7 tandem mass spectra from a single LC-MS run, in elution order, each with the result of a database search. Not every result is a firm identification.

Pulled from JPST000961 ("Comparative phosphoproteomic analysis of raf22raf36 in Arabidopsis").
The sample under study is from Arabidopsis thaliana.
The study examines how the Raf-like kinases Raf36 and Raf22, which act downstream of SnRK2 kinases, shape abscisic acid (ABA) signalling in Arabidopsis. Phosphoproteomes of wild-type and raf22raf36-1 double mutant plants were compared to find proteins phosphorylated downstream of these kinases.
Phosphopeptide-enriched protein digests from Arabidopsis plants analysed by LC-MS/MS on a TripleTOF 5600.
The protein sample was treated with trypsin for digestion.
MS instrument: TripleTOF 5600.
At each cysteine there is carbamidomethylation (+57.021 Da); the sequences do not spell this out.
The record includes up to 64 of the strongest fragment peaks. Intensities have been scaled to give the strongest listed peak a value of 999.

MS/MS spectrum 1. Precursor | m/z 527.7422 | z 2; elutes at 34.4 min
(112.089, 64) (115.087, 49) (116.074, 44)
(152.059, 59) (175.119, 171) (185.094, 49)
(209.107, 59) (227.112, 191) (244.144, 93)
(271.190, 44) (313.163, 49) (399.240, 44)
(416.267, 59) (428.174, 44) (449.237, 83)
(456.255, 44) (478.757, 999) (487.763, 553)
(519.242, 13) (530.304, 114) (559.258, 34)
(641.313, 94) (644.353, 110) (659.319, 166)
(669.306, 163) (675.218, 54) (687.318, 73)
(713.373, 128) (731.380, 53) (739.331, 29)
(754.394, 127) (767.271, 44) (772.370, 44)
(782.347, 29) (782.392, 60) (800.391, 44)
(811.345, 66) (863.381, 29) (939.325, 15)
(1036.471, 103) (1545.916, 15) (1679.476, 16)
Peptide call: SRS[Phospho]NGGGAIR, secure
Bond coverage: 6 of 9 | Precursor neutral mass: 1053.470 Da | Order not fixed by the main ion series: S1-R2, G7-A8
Peak assignments: 175.12 is y1; 227.11 is b2-NH3; 244.14 is b2; 313.16 is b3-H3PO4; 399.24 is y4-NH3; 416.27 is y4; 456.26 is y5-NH3; 478.76 is parent-H3PO4++; 530.30 is y6; 644.35 is y7; 669.31 is b8-H3PO4; 713.37 is y8-H3PO4; 767.27 is b8; 782.39 is b9-H3PO4; 811.35 is y8

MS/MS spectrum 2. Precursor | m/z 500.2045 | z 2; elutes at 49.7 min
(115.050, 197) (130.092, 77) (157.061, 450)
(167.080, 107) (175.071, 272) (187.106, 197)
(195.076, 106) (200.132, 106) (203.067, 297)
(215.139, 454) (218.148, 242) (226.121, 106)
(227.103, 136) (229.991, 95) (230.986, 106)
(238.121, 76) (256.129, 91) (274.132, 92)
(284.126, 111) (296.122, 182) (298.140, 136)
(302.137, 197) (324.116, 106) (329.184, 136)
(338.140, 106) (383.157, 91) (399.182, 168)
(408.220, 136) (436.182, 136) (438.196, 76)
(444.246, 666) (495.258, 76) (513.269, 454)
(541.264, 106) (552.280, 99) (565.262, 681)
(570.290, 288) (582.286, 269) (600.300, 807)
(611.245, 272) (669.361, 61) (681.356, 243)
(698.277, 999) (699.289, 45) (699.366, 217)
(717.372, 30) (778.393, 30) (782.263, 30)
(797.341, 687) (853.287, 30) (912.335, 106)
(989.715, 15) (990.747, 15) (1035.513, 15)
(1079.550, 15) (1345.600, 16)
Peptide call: SDVSS[Phospho]PEAK, secure
Bond coverage: 6 of 8 | Precursor neutral mass: 998.394 Da | Order not fixed by the main ion series: S1-D2, P6-E7
Peak assignments: 175.07 is a2; 187.11 is int VS; 203.07 is b2; 218.15 is y2; 227.10 is int PE; 284.13 is b3-H2O; 298.14 is int PEA; 302.14 is b3; 329.18 is y3-H2O; 399.18 is y7++; 444.25 is y4; 513.27 is y5-H3PO4; 600.30 is y6-H3PO4; 611.25 is y5; 698.28 is y6; 699.37 is y7-H3PO4; 782.26 is b7; 797.34 is y7; 853.29 is b8

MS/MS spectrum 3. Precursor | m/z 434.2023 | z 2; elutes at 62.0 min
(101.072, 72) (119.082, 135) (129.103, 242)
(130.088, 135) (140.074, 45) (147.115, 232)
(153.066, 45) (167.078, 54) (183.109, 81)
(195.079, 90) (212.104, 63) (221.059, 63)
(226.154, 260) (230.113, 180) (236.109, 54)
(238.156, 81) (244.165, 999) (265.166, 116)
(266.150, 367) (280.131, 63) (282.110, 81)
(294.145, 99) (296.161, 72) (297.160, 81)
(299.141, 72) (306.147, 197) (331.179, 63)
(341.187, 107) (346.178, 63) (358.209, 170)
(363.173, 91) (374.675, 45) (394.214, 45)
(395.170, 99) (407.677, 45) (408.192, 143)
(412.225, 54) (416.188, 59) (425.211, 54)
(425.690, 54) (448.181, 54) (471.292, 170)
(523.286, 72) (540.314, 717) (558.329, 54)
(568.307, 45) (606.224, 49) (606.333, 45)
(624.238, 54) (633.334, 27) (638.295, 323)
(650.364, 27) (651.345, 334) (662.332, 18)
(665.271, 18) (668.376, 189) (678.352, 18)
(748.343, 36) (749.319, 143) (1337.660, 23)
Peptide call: TQS[Phospho]LNPK, secure
Bond coverage: 5 of 6 | Precursor neutral mass: 866.390 Da | Order not fixed by the main ion series: T1-Q2
Peak assignments: 101.07 is immonium Q; 129.10 is y1-H2O; 130.09 is y1-NH3; 147.12 is y1; 212.10 is b2-H2O; 226.15 is y2-H2O; 230.11 is b2; 244.17 is y2; 358.21 is y3; 374.68 is y6-H2O++; 425.69 is parent-NH3++; 471.29 is y4; 540.31 is y5-H3PO4; 606.22 is b5-H2O; 624.24 is b5; 638.30 is y5; 668.38 is y6-H3PO4; 748.34 is y6-H2O; 749.32 is y6-NH3

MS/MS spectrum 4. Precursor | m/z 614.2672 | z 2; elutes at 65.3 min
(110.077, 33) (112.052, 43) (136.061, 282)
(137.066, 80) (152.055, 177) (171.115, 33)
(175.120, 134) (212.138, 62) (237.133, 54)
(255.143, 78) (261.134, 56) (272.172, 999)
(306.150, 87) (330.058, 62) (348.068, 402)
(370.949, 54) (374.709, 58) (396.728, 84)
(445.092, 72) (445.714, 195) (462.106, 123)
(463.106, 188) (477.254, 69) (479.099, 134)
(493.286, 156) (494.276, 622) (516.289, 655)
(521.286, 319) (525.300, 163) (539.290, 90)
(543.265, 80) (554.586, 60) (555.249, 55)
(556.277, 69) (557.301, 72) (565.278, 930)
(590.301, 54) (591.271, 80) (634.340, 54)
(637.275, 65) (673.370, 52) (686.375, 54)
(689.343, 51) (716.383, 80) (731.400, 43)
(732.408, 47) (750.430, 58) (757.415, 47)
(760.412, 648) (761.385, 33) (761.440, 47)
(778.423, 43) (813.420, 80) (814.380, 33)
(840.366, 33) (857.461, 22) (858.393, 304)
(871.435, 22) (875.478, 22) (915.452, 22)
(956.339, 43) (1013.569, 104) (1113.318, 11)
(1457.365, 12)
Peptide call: VAS[Phospho]PRPTS[Phospho]PR, probable
Bond coverage: 5 of 9 | Precursor neutral mass: 1226.520 Da | Order not fixed by the main ion series: V1-A2, P4-R5, P6-S8
Peak assignments: 171.12 is b2; 175.12 is y1; 255.14 is y2-NH3; 272.17 is y2; 396.73 is y7-H3PO4++; 445.71 is y7++; 493.29 is b5-H3PO4; 539.29 is y5-H3PO4; 565.28 is parent-H3PO4++; 591.27 is b5; 637.28 is y5; 858.39 is b8-H3PO4

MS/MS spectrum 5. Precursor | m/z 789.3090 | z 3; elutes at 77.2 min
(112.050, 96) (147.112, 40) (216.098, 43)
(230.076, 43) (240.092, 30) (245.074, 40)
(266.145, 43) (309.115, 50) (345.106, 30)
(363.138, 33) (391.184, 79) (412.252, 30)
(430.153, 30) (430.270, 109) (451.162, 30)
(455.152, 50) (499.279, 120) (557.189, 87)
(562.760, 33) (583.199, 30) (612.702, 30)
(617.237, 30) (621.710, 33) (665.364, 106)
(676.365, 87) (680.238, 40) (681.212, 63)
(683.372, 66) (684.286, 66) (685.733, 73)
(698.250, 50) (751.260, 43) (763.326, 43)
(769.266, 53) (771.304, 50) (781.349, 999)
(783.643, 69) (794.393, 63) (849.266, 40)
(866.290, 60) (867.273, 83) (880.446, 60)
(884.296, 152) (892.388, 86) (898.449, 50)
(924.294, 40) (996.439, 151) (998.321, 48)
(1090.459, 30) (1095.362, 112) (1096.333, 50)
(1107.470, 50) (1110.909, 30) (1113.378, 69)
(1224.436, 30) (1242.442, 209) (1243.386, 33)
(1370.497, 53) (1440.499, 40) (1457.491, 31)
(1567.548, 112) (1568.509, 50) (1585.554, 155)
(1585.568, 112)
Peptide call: QDHSDDADGGDEQSQPSS[Phospho]PSVK, probable
Bond coverage: 11 of 21 | Precursor neutral mass: 2364.905 Da | Order not fixed by the main ion series: Q1-D6, G9-D11, S17-S18, P19-V21
Peak assignments: 147.11 is y1; 216.10 is a2; 230.08 is int DGG; 345.11 is int DGGD; 363.14 is b3-H2O; 391.18 is y7++; 412.25 is y4-H2O; 430.27 is y4; 451.16 is b4-NH3; 455.15 is int DHSD; 499.28 is y5-H3PO4; 557.19 is b11++; 562.76 is y10++; 612.70 is b12-H2O++; 621.71 is b12++; 680.24 is b6-H2O; 681.21 is b6-NH3; 683.37 is y7-H3PO4; 684.29 is y6; 685.73 is b13++; 698.25 is b6; 751.26 is b7-H2O; 763.33 is y7-H2O; 769.27 is b7; 781.35 is y7; 783.64 is parent-NH3+++; 866.29 is b8-H2O; 867.27 is b8-NH3; 884.30 is b8; 892.39 is y8-NH3; 898.45 is y9-H3PO4; 924.29 is b9-NH3; 996.44 is y9; 1095.36 is b11-H2O; 1096.33 is b11-NH3; 1107.47 is y10-NH3; 1110.91 is y21-NH3++; 1113.38 is b11; 1370.50 is b13; 1440.50 is b14-NH3; 1457.49 is b14; 1567.55 is b15-H2O; 1568.51 is b15-NH3; 1585.57 is b15

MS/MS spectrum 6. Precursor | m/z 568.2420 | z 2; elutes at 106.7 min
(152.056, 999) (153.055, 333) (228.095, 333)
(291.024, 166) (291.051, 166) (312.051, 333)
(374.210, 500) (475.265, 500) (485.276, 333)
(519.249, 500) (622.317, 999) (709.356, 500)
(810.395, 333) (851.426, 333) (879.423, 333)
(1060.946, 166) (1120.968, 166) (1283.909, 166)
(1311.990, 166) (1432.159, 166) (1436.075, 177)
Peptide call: SAS[Phospho]TSFTGAAR, favoured; S[Phospho]ASTSFTGAAR, outside chance; SAST[Phospho]SFTGAAR, outside chance
The fragments leave the site open.
Precursor neutral mass: 1134.469 Da
Peak assignments, assuming the first: 228.10 is b3-H3PO4; 374.21 is y4; 475.27 is y5; 519.25 is parent-H3PO4++; 709.36 is y7; 810.40 is y8; 879.42 is y9-H3PO4

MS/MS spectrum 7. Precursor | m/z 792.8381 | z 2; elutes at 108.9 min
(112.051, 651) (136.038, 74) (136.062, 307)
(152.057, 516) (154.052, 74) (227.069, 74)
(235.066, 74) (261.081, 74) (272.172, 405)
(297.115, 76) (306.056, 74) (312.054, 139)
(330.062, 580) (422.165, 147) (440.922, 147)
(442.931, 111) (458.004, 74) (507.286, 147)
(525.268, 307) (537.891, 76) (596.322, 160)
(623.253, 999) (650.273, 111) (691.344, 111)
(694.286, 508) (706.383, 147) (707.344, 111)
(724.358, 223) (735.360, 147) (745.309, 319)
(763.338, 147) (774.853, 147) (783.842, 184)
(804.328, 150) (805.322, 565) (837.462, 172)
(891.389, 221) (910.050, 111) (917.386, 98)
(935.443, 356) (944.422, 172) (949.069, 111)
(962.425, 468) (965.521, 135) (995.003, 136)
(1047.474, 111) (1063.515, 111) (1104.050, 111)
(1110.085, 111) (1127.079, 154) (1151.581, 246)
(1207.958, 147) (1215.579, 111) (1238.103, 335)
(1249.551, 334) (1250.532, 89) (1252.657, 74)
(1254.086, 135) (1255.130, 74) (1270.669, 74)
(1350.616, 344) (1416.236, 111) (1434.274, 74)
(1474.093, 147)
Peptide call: SM[Oxidation]TGEQIQAPSS[Phospho]PR, probable; SM[Oxidation]TGEQIQAPS[Phospho]SPR, outside chance
The fragments leave the site open.
Bond coverage: 7 of 13 | Precursor neutral mass: 1583.662 Da | Order not fixed by the main ion series: S1-M2, G4-Q6, P10-S12, P13-R14
Peak assignments, assuming the first: 272.17 is y2; 525.27 is y5-H3PO4; 596.32 is y6-H3PO4; 623.25 is y5; 694.29 is y6; 745.31 is b7-H2O; 763.34 is b7; 783.84 is parent-H2O++; 804.33 is y7-H2O; 805.32 is y7-NH3; 837.46 is y8-H3PO4; 891.39 is b8; 935.44 is y8; 944.42 is b9-H2O; 962.43 is b9; 965.52 is y9-H3PO4; 1151.58 is y11-H3PO4; 1249.55 is y11; 1350.62 is y12